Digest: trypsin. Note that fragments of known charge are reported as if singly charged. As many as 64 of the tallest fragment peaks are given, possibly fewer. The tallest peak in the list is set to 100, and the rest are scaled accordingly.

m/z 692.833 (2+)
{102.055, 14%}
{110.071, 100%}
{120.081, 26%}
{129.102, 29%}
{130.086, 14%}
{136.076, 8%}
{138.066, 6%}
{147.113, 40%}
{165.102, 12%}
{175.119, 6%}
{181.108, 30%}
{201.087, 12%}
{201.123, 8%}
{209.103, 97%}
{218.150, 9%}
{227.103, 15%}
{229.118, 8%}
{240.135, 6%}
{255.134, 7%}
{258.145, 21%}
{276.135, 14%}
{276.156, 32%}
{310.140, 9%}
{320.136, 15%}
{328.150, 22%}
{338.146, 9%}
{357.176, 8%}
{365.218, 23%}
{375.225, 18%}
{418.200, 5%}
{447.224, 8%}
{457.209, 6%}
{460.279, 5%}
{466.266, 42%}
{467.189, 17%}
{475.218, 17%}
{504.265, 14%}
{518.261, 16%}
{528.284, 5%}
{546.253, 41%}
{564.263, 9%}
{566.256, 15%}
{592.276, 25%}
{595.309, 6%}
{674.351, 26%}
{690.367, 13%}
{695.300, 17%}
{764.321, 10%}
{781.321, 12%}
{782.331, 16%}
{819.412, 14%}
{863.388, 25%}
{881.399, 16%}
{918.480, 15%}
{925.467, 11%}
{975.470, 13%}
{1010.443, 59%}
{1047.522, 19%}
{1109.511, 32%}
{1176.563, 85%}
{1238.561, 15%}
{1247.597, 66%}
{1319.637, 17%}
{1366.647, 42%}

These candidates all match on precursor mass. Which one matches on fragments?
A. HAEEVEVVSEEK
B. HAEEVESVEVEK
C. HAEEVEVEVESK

Candidate B. Count of matched b and y ions: 16 for A, 20 for B and 13 for C.

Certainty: secure
Annotation: 147.11 y1 | 276.16 y2 | 375.23 y3 | 504.27 y4 | 690.37 y6 | 819.41 y7 | 918.48 y8 | 1047.52 y9 | 1176.56 y10 | 1247.60 y11 | 209.10 b2 | 338.15 b3 | 467.19 b4 | 566.26 b5 | 695.30 b6 | 782.33 b7 | 881.40 b8 | 1010.44 b9 | 1109.51 b10 | 1238.56 b11 | 129.10 y1-H2O | 130.09 y1-NH3 | 258.15 y2-H2O | 320.14 b3-H2O | 764.32 b7-H2O | 863.39 b8-H2O | 546.25 b10-H2O^2 | 181.11 a2 | 201.09 AE internal | 201.12 EV-CO internal | 229.12 EV internal | 102.06 imm E | 110.07 imm H